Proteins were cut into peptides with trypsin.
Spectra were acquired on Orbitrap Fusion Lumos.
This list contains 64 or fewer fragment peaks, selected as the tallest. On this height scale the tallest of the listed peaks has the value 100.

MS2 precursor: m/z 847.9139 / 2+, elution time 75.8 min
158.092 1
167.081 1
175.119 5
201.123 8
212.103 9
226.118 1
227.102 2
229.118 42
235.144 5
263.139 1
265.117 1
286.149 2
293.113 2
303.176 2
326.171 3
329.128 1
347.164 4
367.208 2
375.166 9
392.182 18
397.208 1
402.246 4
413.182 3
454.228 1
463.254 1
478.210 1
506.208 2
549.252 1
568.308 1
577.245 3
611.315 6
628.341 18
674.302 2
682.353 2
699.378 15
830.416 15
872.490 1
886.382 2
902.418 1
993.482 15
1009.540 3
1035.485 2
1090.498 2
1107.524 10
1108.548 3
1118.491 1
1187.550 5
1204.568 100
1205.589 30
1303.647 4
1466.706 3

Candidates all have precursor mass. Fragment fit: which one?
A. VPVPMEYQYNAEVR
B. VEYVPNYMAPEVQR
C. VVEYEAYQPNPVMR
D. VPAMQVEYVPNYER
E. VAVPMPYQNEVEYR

Option B. How many b and y ions does each candidate match? 2 for A, 13 for B, 2 for C, 1 for D and 1 for E.

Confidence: firm, 99%
Interpreted peaks:
m/z 158.092: y1-NH3
m/z 175.119: y1
m/z 201.123: a2
m/z 212.103: internal PN
m/z 227.102: internal PE
m/z 229.118: b2
m/z 235.144: internal YV-CO
m/z 263.139: internal YV
m/z 265.117: internal EY-CO
m/z 286.149: y2-NH3
m/z 293.113: internal EY
m/z 303.176: y2
m/z 326.171: internal PEV
m/z 375.166: internal PNY
m/z 392.182: b3
m/z 397.208: internal APEV
m/z 402.246: y3
m/z 454.228: internal PEVQ
m/z 506.208: internal PNYM
m/z 577.245: internal PNYMA
m/z 611.315: y5-NH3
m/z 628.341: y5
m/z 682.353: y6-NH3
m/z 699.378: y6
m/z 830.416: y7
m/z 993.482: y8
m/z 1090.498: y9-NH3
m/z 1107.524: y9
m/z 1187.550: y10-NH3
m/z 1204.568: y10
m/z 1303.647: y11
m/z 1466.706: y12